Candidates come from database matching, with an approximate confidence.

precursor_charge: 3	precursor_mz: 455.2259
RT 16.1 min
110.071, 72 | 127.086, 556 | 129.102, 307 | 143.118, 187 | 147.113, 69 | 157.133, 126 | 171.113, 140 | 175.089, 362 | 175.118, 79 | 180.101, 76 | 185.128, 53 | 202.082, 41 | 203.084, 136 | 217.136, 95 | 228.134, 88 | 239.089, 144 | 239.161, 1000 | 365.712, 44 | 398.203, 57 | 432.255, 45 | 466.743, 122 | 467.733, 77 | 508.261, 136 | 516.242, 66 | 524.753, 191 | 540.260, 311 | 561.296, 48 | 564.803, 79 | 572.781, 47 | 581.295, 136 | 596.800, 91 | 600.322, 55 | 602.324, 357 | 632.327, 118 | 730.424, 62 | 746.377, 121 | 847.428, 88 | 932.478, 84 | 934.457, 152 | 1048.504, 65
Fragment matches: y1-H2O (129.102) | y1 (147.113) | a2 (175.089) | b2 (203.084) | y3 (432.255) | y8^2 (467.733) | y9-NH3^2 (516.242) | y9^2 (524.753) | y4 (561.296) | y10-NH3^2 (572.781) | y10^2 (581.295) | y6 (746.377) | y7 (847.428) | y8 (934.457) | y9 (1048.504)
Putative peptide: AMINSTNAEREK - 99%
PTMs: none
Molecular formula: C54H94N18O21S
Matched intensity: 31%
Bond coverage: 8 of 11
Observed mass: 1362.656 Da

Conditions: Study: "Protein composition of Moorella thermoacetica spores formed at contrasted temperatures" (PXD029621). Organism of origin: Moorella thermoacetica ATCC 39073. Conditions of this sample: strain: ATCC 39073; material: spores; treatment: sporulation at 55 °C; medium: meat liver agar; extract: total spore protein extract. Digestion enzyme: trypsin. Instrument: Exactive Plus (fragmentation by HCD).